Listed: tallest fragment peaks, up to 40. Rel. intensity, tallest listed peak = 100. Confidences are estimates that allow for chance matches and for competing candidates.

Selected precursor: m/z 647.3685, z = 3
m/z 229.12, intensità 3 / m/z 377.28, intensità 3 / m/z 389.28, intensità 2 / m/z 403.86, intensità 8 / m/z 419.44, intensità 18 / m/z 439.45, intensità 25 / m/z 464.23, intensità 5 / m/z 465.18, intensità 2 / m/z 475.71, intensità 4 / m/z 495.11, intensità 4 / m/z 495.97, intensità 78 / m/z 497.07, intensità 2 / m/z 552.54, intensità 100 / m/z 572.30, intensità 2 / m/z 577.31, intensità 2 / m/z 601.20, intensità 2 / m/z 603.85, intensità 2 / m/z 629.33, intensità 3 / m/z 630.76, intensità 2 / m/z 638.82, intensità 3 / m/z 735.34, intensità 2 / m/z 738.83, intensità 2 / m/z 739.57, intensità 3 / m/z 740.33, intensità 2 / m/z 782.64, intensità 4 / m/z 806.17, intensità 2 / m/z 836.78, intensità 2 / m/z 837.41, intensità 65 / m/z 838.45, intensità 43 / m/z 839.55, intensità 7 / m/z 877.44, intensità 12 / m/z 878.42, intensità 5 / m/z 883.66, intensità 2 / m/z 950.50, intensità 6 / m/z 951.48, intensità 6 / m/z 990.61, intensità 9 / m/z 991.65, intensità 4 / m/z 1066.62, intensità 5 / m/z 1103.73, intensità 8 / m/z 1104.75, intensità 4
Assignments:
y3 +MAR: 377.28
y4 +S: 464.23
y5 +L: 577.31
y7 +PY: 837.41
y7(2+): 419.44
y8 +I: 950.50
y8(2+): 475.71
b4: 572.30
b6(2+) +YA: 403.86
b7 +A: 877.44
b7(2+): 439.45
b8 +L: 990.61
b8(2+): 495.97
b9 +I: 1103.73
b9(2+): 552.54
b13(2+): 782.64
y2-NH3: 229.12
y4 13C: 465.18
y7 13C: 838.45
b7 13C: 878.42
b8 13C: 991.65
b9 13C: 1104.75
Possible peptides:
- (tmt)-TAGLYAALIPYLSMAR	0.99
Modifications: a TMT 6/10/11-plex tag on the N-terminus
Molecular formula: C87[13C]4H147N20[15N]O23S
Monoisotopic mass: 1939.0804 Da
Error: +1.7 ppm
Matched intensity: 89%
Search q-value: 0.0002
Source protein: Clathrin heavy chain (PAPYR_10260, A0ABQ8U846)
Location: 1153-1168
Taxon: Paratrimastix pyriformis

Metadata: The sample was obtained from Paratrimastix pyriformis. Conditions of this sample: material: cells; tmt channels: differential centrifugation subcellular fractions (LOPIT). Proteolysis: trypsin. Fragment spectra were generated by CID and measured on Orbitrap Fusion. Fragment masses are of low resolution, good to about 0.5 m/z.